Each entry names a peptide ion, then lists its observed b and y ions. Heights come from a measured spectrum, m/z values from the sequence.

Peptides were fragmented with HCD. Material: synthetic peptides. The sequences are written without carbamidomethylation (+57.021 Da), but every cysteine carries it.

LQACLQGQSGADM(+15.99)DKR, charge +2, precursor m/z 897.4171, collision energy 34
175.1190 507 y1
242.1499 999 b2
303.2139 773 y2
313.1870 245 b3
808.3618 280 y7
895.3938 340 y8
1080.4739 519 y10
1208.5325 464 y11

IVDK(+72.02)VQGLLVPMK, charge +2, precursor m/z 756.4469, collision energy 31
147.1128 371 y1
213.1598 226 b2
278.1533 183 y2
328.1867 75 b3
375.2061 999 y3
379.2357 5 y7++
463.2713 3 b8++
474.2745 125 y4
528.3028 149 b4
587.3585 74 y5
627.3712 54 b5
700.4426 13 y6
755.4298 6 b6
812.4512 73 b7
885.5226 109 y8
925.5353 78 b8
984.5911 64 y9
1038.6194 23 b9
1137.6877 8 b10
1184.7072 23 y10
1299.7341 105 y11

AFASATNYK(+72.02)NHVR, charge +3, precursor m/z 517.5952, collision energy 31
175.1190 999 y1
219.1128 861 b2
274.1874 127 y2
290.1499 114 b3
363.2063 38 y5++
377.1819 15 b4
411.2463 149 y3
444.7379 92 y6++
501.7594 103 y7++
525.2892 267 y4
552.2833 253 y8++
570.7697 26 b10++
587.8018 188 y9++
631.3178 398 y10++
663.3097 7 b7
666.8364 424 y11++
725.4053 320 y5
740.3706 43 y12++
888.4686 253 y6
1002.5115 223 y7
1103.5592 100 y8
1174.5963 70 y9